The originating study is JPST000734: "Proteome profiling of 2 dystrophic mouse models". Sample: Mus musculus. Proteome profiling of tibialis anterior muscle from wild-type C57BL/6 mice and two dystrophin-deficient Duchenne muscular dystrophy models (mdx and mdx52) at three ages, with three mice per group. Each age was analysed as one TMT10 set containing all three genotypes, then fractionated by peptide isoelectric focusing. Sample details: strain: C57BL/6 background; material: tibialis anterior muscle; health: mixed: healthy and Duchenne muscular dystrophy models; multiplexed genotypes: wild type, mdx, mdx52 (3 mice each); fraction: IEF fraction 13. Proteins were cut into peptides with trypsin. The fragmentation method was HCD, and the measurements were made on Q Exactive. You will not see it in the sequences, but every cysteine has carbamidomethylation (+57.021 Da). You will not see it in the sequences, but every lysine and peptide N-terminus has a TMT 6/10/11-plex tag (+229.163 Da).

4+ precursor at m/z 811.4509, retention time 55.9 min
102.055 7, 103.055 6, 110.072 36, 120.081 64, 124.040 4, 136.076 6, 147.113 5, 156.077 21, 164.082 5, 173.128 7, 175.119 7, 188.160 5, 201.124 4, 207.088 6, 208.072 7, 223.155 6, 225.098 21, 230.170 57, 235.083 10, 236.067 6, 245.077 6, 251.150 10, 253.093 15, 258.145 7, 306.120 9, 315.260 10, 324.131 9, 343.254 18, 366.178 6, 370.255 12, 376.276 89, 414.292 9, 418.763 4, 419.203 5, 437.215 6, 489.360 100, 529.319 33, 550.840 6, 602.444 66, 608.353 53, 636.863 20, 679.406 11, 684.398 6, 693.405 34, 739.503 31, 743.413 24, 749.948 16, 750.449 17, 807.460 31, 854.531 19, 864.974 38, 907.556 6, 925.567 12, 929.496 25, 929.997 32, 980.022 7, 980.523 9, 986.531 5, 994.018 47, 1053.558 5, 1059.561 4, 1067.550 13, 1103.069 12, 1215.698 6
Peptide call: LADVDKDGLLDDEEFALAN(+0.98)HLIK - 99%
Chemical formula: C137[13C]12H239N30[15N]3O46; Explained intensity: 86%; Backbone bonds with an ion: 21 of 22; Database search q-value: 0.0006; Measured neutral mass: 3241.774 Da; Order taken from the database: V4-D5
Labelled peaks:
y1+ 376.276
y2+ 489.360
y3+ 602.444
y4+ 739.503
y4++ 370.255
y5+ 854.531
y6+ 925.567
b1+ 343.254
b2+ 414.292
b3+ 529.319
b5+ 743.413
b6++ 550.840
b7+ 1215.698
b7++ 608.353
b8++ 636.863
b9++ 693.405
b10++ 749.948
b11++ 807.460
b12++ 864.974
b13++ 929.496
b14++ 994.018
b15++ 1067.550
b16++ 1103.069
b9-H2O++ 684.398
a1+ 315.260
internal HL-CO 223.155
internal N(+0.98)H-CO 225.098
internal DE 245.077
internal HL 251.150
internal N(+0.98)H 253.093
internal AN(+0.98)H 324.131
internal N(+0.98)HL 366.178
internal LAN(+0.98)H 437.215
imm(E) 102.055
imm(H) 110.072
imm(F) 120.081
cleaved tag 230.170
b10++ isotope 750.449
b13++ isotope 929.997